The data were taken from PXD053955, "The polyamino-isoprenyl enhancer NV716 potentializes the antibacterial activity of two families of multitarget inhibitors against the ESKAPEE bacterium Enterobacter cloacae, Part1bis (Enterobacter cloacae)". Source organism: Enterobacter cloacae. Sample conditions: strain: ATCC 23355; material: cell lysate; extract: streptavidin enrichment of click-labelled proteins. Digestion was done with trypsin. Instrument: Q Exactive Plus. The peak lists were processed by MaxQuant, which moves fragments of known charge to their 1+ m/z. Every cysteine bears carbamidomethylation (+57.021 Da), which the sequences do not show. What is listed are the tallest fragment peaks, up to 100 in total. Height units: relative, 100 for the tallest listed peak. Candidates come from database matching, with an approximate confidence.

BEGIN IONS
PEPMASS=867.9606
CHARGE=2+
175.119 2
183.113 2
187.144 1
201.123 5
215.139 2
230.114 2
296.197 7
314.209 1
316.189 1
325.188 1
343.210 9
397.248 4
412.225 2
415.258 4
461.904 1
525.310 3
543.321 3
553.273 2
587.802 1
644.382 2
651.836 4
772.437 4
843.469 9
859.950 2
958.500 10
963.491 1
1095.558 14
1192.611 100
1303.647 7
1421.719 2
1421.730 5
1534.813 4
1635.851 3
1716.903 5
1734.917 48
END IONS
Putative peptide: VTLTQPHDAGATTVPAR [almost certain, 99%]
Elemental formula: C74H123N23O25
Mass error: +0.3 ppm
Bonds covered: 13 of 16
Order taken from the database: G10-A11, T13-V14, P15-A16
Assignments: 175.119: y(1); 183.113: b(2)-18; 187.144: TL-28 internal; 201.123: b(2); 215.139: TL internal; 230.114: TQ internal; 296.197: b(3)-18; 314.209: b(3); 316.189: TLT internal; 343.210: y(3); 397.248: b(4)-18; 415.258: b(4); 525.310: b(5)-18; 543.321: b(5); 587.802: b(12)-18^2; 644.382: y(6); 651.836: y(13)-18^2; 772.437: y(8); 843.469: y(9); 958.500: y(10); 963.491: b(9); 1095.558: y(11); 1192.611: b(12); 1303.647: y(13)-17; 1421.719: y(14); 1534.813: y(15); 1635.851: y(16); 1734.917: parent